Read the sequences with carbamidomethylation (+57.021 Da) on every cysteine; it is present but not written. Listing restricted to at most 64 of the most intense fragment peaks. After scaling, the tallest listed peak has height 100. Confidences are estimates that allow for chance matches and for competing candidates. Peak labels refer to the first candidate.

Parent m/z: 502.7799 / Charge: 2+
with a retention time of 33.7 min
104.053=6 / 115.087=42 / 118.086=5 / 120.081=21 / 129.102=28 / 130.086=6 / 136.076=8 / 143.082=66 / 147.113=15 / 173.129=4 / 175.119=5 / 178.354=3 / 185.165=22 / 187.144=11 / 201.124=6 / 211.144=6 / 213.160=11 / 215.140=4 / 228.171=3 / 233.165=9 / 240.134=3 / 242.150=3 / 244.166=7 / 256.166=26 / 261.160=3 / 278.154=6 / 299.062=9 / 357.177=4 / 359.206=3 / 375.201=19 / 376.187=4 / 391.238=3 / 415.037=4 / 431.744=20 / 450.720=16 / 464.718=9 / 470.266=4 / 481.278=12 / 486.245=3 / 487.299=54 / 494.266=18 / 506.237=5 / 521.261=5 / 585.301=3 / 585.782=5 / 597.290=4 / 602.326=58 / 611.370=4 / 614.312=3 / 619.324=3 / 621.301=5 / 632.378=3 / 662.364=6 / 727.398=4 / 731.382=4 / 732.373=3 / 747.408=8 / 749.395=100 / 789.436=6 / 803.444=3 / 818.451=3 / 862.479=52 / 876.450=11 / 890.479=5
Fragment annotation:
147.113	y1
244.166	y2
487.299	y4
602.326	y5
749.395	y6
375.201	y6 2+
862.479	y7
431.744	y7 2+
143.082	b1
256.166	b2
129.102	y1-H2O
130.086	y1-NH3
585.301	y5-NH3
731.382	y6-H2O
732.373	y6-NH3
115.087	a1
228.171	a2
494.266	precursor-NH3 2+
233.165	internal-LF-CO
261.160	internal-LF
376.187	internal-LFD
506.237	internal-FDSR
120.081	immonium F
Putative peptide: [+43.0058]-VLFDSRPK
Confidence: very likely, 85%
Other possibilities: something unlisted (long shot, 15%)
Calculated mass: 1003.5451 Da
Matched intensity: 69%
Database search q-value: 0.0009
Measured neutral mass: 1003.545 Da
Stretches of unproven order: S5-R6

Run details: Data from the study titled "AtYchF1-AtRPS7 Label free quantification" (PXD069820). In terms of species, the sample is from Arabidopsis thaliana. Conditions of this sample: material: whole seedlings; time: 11 days old. Digestion was done with trypsin. Setup: Orbitrap Fusion Lumos, HCD.